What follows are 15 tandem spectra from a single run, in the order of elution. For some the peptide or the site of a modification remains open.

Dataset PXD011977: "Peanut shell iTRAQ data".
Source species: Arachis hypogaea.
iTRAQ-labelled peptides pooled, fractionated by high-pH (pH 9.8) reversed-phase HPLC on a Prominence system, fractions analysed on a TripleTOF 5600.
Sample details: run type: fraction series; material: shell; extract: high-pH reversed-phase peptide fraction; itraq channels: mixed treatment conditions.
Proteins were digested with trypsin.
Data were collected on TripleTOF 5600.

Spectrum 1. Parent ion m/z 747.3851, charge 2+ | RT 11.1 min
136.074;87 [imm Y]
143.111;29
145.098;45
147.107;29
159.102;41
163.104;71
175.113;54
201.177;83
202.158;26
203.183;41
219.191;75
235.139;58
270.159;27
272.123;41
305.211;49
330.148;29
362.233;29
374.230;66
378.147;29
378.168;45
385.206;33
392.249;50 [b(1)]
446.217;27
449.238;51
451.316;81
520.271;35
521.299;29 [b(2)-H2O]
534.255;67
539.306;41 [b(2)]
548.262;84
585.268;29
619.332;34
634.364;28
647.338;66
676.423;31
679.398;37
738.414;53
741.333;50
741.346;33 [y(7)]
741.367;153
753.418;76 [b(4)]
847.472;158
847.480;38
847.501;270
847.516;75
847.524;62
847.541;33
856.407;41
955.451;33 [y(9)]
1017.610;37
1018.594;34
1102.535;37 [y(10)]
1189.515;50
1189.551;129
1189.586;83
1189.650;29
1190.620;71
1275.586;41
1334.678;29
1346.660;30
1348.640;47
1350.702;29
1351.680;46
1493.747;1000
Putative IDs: {"(itraq8)-SFVDAGYTSSR": "probable"}
Bond coverage: 3 of 10
Measured neutral mass: 1492.756 Da
Residues the ladder does not order: V3-D4, A5-R11

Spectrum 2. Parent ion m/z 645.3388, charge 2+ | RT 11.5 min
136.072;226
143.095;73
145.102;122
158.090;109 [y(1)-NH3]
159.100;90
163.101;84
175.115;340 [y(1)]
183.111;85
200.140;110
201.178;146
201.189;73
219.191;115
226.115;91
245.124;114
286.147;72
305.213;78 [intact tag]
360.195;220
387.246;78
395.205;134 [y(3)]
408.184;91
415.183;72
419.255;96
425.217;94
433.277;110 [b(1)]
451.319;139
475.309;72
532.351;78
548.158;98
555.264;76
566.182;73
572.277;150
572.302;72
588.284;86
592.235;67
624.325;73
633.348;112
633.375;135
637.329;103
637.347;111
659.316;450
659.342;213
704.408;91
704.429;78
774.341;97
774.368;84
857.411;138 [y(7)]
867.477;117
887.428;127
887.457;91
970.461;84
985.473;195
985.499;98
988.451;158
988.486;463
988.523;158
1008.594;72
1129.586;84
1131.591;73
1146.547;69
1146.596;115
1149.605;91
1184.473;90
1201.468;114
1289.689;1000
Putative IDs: {"(itraq8)-QVSFEYGR": "likely"}
Measured neutral mass: 1288.663 Da

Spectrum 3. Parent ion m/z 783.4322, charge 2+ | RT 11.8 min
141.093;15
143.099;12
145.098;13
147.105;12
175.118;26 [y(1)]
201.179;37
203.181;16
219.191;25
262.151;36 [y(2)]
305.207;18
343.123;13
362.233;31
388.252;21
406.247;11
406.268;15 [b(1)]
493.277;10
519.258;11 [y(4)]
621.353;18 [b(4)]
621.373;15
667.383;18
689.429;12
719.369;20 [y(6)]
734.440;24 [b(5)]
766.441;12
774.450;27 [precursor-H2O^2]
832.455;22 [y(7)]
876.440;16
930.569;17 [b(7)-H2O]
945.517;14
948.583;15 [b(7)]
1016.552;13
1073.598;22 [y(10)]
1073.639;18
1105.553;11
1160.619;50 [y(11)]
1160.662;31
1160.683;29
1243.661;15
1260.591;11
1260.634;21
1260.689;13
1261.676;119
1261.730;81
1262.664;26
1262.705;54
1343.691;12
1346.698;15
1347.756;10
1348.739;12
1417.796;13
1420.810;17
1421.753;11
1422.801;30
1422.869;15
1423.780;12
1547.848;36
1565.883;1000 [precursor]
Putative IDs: {"(itraq8)-TSGAILTVQESR": "probable"}
Bond coverage: 9 of 11
Measured neutral mass: 1564.850 Da
Residues the ladder does not order: G3-A4, Q9-E10

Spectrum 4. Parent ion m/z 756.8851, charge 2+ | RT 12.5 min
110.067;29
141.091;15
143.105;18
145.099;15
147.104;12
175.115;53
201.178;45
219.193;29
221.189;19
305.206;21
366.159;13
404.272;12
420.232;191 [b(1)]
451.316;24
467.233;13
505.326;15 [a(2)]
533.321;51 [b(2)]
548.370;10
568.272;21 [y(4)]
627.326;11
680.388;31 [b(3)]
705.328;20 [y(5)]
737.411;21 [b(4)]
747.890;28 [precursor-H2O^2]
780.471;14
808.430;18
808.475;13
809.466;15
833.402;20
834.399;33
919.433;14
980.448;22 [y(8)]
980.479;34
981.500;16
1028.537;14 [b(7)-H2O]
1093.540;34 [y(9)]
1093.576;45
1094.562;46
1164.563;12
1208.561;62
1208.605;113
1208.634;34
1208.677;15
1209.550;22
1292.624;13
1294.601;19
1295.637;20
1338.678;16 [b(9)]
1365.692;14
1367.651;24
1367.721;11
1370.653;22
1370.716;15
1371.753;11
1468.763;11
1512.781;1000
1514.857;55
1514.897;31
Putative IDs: {"(itraq8)-DLFGAHTYER": "confident"}
Bond coverage: 7 of 9
Measured neutral mass: 1511.756 Da
Residues the ladder does not order: T7-E9

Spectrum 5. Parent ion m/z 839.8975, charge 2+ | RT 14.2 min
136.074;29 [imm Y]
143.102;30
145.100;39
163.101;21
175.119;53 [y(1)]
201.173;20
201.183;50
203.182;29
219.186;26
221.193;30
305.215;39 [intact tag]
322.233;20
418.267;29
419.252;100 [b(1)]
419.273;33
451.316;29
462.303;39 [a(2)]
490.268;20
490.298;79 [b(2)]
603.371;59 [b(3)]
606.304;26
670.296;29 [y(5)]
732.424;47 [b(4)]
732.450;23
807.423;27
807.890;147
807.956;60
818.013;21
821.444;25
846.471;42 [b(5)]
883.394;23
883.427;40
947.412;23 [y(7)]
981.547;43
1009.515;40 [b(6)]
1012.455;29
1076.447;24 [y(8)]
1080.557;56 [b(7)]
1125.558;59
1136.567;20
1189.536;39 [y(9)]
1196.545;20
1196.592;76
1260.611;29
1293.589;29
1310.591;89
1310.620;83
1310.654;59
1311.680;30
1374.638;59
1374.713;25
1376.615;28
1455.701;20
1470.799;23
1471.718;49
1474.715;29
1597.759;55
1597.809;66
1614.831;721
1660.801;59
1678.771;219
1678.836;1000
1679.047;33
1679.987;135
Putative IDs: {"(itraq8)-NALENYAYNM(ox)R": "probable"}
Bond coverage: 8 of 10
Measured neutral mass: 1677.780 Da
Residues the ladder does not order: Y8-M10

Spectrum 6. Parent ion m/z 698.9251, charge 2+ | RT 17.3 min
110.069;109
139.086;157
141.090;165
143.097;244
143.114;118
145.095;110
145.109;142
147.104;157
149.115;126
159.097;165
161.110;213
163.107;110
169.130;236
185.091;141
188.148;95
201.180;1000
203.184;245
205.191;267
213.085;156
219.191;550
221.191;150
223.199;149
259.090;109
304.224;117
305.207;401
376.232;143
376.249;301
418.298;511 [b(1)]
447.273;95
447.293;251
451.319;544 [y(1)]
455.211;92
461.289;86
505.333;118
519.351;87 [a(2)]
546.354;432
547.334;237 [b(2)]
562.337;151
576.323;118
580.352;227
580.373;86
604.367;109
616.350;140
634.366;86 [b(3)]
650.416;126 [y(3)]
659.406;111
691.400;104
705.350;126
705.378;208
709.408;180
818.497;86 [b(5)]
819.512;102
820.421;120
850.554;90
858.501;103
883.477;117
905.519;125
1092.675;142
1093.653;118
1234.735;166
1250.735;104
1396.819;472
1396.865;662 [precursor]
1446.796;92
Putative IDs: {"(itraq8)-IESLAQK(itraq8)": "probable"}
Bond coverage: 6 of 6
Measured neutral mass: 1395.836 Da
Residues the ladder does not order: none

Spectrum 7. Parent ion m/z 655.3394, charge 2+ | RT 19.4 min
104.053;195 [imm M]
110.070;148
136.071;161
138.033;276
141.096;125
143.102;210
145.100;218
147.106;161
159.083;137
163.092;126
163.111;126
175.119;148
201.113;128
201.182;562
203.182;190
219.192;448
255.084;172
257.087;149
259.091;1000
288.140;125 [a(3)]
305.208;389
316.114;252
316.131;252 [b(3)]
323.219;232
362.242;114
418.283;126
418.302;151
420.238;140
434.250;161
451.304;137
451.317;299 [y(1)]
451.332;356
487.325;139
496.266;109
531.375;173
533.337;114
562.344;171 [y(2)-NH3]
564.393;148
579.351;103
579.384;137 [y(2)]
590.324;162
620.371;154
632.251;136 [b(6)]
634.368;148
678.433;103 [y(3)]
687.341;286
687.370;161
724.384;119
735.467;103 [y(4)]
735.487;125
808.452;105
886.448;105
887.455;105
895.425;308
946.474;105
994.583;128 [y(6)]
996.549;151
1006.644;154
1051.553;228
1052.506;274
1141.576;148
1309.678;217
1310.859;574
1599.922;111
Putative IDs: {"(ac)-AAMMQGVQK(itraq8)": "probable"}
Bond coverage: 5 of 8
Measured neutral mass: 1308.664 Da
Residues the ladder does not order: A1-M3, M4-Q5

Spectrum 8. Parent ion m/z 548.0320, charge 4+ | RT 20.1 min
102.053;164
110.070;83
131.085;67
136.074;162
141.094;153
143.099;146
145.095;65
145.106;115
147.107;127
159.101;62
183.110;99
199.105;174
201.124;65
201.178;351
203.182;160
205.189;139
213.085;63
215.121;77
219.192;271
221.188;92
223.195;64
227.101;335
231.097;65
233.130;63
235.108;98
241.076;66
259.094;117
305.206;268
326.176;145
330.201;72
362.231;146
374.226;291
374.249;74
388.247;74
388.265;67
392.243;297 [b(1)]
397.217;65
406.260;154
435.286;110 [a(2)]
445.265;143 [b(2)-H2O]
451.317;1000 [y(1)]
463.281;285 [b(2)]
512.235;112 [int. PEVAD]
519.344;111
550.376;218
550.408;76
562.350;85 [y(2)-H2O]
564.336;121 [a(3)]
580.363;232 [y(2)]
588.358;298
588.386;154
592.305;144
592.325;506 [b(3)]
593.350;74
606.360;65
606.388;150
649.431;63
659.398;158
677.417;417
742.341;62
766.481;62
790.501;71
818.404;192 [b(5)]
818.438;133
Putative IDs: {"(itraq8)-SAEPEVADFTEEEK(itraq8)": "probable"}
Bond coverage: 6 of 13
Measured neutral mass: 2188.099 Da
Residues the ladder does not order: P4-E5, V6-E12

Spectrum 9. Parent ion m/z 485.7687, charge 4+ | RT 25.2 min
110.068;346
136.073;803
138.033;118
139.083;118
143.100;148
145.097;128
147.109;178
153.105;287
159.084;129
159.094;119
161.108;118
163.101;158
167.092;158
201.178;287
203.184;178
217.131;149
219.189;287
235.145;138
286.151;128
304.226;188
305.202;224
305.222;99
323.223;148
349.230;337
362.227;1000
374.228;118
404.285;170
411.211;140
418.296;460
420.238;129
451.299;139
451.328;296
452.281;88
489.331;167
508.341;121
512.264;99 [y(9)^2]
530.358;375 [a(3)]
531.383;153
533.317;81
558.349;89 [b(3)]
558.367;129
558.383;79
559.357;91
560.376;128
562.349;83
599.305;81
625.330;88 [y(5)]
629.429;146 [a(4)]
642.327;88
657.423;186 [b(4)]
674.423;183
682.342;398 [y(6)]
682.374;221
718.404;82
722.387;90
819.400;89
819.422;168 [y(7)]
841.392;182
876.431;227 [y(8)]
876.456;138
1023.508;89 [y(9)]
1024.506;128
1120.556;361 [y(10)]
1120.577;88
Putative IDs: {"(itraq8)-GPVVYPFGHGLSYSR": "confident"}
Bond coverage: 8 of 14
Measured neutral mass: 1939.046 Da
Residues the ladder does not order: G1-V3, L11-R15

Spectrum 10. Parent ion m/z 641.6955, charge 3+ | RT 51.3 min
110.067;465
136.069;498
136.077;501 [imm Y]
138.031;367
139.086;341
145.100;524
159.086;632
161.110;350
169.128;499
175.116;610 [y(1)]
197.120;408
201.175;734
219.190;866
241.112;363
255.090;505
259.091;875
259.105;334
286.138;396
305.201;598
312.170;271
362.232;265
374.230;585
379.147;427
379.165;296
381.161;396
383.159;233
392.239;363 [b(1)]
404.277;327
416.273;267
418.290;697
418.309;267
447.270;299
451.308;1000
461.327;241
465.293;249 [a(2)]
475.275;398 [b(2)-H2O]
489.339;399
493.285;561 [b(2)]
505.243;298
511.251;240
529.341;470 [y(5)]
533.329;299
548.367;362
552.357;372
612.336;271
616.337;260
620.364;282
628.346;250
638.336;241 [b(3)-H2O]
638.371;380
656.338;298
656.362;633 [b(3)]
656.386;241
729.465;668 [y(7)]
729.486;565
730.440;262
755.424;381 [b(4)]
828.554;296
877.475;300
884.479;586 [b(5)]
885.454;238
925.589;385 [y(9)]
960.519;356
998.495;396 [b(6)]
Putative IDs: {"(itraq8)-STYVENPVSLLGALR": "confident"}
Bond coverage: 9 of 14
Measured neutral mass: 1922.065 Da
Residues the ladder does not order: P7-V8, S9-L10, L11-L14

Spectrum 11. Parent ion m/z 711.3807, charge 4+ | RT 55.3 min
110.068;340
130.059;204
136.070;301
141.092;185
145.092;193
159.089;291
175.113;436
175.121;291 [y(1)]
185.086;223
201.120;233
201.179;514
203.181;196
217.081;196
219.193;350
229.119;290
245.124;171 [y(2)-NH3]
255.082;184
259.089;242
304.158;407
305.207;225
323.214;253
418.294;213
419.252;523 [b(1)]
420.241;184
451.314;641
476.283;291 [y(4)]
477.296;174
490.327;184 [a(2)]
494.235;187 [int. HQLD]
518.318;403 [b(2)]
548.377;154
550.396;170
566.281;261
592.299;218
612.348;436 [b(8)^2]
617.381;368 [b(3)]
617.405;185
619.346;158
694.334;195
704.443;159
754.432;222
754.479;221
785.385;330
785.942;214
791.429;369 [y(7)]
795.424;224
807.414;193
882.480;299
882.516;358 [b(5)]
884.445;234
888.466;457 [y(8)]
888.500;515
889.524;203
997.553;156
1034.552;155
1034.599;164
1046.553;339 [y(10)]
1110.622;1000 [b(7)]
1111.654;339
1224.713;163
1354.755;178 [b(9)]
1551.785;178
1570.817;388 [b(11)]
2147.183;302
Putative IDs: {"(itraq8)-NVVHQLDLMTDLLGTPSLDTISR": "confident"}
Bond coverage: 13 of 22
Measured neutral mass: 2841.494 Da
Residues the ladder does not order: H4-Q5, L6-D7, T10-D11, G14-T15, S17-D19, T20-S22

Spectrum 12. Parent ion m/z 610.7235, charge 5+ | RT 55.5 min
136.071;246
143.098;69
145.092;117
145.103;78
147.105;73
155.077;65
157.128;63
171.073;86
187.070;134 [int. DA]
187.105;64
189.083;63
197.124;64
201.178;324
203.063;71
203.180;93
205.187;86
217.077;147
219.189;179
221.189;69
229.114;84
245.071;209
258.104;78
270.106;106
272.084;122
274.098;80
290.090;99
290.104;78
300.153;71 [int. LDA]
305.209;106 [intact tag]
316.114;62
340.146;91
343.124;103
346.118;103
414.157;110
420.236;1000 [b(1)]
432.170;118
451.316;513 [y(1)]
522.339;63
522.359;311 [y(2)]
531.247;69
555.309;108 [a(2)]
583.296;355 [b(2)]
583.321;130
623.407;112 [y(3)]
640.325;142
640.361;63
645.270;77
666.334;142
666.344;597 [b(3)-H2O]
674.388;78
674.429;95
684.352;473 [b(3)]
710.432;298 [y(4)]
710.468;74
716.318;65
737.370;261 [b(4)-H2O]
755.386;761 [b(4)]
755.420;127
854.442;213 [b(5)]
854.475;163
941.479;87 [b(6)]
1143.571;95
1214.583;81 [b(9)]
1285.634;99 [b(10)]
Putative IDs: {"(itraq8)-DYTAVSSDAALLATDELDALSTAK(itraq8)": "confident"}
Bond coverage: 12 of 23
Measured neutral mass: 3048.581 Da
Residues the ladder does not order: S7-A9, L11-L20

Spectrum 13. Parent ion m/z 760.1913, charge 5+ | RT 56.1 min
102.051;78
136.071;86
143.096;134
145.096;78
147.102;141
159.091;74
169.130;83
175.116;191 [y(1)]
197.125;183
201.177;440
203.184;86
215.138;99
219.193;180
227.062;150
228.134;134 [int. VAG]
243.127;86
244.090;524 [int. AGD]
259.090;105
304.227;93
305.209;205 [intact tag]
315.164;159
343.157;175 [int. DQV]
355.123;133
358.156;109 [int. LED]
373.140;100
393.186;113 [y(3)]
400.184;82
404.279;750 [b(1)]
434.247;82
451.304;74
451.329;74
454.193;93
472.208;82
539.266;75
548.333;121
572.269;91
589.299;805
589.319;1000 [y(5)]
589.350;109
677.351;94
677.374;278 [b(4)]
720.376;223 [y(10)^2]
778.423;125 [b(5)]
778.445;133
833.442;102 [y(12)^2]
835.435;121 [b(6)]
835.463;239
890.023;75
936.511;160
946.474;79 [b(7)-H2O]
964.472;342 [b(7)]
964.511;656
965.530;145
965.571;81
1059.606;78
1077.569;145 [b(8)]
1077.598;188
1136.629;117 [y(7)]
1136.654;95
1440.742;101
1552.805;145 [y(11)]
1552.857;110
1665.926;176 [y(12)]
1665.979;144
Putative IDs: {"(itraq8)-VTGDTGELEDQVAGDVQILLTSDK(itraq8)DPVSMR": "probable"}
Bond coverage: 13 of 29
Measured neutral mass: 3795.920 Da
Residues the ladder does not order: T2-D4, E9-I18, T21-D23, K24-D25, P26-V27, S28-M29

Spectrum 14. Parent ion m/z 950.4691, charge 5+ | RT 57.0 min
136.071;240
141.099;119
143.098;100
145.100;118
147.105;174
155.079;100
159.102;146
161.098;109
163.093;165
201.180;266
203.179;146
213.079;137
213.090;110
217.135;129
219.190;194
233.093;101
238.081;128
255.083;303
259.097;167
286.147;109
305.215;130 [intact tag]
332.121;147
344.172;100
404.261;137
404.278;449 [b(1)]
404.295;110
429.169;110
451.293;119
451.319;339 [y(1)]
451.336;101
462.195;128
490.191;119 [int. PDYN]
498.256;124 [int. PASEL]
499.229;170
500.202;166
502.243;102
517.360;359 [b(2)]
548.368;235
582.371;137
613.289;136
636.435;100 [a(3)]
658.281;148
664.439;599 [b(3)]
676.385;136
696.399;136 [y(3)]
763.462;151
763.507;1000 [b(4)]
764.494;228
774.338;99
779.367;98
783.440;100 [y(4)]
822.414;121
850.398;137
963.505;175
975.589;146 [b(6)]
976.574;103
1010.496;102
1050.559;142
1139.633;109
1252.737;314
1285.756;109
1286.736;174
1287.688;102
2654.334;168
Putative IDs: {"(itraq8)-VIFVPDYNVSVAEMLIPASELSQHISTAGM(ox)EASGTSNMK(itraq8)": "unlikely", "(itraq8)-VIFVPDYNVSVAEM(ox)LIPASELSQHISTAGMEASGTSNMK(itraq8)": "unlikely"}
Too few site-determining ions to place the modification firmly.
Measured neutral mass: 4747.309 Da

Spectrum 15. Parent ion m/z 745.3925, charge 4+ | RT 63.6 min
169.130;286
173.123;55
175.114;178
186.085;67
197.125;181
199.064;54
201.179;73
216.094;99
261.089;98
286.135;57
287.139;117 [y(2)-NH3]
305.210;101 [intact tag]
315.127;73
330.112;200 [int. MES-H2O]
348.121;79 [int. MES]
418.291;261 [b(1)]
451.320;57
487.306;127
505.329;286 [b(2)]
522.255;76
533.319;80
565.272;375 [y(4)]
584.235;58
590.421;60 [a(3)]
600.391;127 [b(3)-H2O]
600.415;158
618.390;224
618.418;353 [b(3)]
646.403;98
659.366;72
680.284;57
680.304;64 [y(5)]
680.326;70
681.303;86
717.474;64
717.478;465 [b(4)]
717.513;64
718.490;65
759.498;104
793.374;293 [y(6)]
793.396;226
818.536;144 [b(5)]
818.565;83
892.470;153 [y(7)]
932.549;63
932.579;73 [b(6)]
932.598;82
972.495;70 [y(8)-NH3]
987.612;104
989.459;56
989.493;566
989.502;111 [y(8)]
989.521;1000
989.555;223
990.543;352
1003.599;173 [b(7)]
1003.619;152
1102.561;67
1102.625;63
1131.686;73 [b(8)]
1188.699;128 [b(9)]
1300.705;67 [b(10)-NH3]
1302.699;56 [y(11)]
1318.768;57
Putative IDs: {"(itraq8)-LSLVTNAQGEVMESLLPVLDNFER": "confident"}
Bond coverage: 15 of 23
Measured neutral mass: 2977.541 Da
Residues the ladder does not order: E10-E13, S14-L16, N21-R24